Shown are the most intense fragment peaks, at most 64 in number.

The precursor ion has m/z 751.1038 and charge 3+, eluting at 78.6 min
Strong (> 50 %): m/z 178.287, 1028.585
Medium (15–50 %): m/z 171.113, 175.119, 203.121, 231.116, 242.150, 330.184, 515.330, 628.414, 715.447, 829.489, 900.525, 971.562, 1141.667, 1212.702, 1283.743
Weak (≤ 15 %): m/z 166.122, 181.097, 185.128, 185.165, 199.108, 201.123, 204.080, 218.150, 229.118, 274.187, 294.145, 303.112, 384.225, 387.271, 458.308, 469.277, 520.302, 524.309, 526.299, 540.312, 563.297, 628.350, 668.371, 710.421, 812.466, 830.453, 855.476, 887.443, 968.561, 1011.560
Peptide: VMVIGAGVAGLAAIGAANSLGAIVR [confident, 99%]
PTMs: none; Explained intensity: 66%; Bonds covered: 18 of 24; Protein: NAD(P) transhydrogenase subunit alpha (pntA, P07001); Position in protein: 168-192; Observed mass: 2250.290 Da
Fragment annotation: 171.113: int IG, 175.119: y1, 185.128: int LA, 201.123: int SL, 203.121: a2, 231.116: b2, 242.150: int IGA, 274.187: y2, 330.184: b3, 387.271: y3, 458.308: y4, 515.330: y5, 628.350: b7, 628.414: y6, 715.447: y7, 829.489: y8, 855.476: b10, 900.525: y9, 968.561: b11, 971.562: y10, 1011.560: y11-NH3, 1028.585: y11, 1141.667: y12, 1212.702: y13, 1283.743: y14

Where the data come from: Derived from Escherichia coli. Conditions of this sample: run type: fraction series; strain: K12; material: affinity pull-down eluate from cell lysate; genotype: SPA-tagged nusG; treatment: anti-FLAG pull-down, bait NusG; extract: sulfo-SDA crosslinked tryptic peptides, peptide size exclusion fraction; fraction: SEC fraction 07. Enzyme: trypsin. Note that the instrument was Orbitrap Fusion Lumos.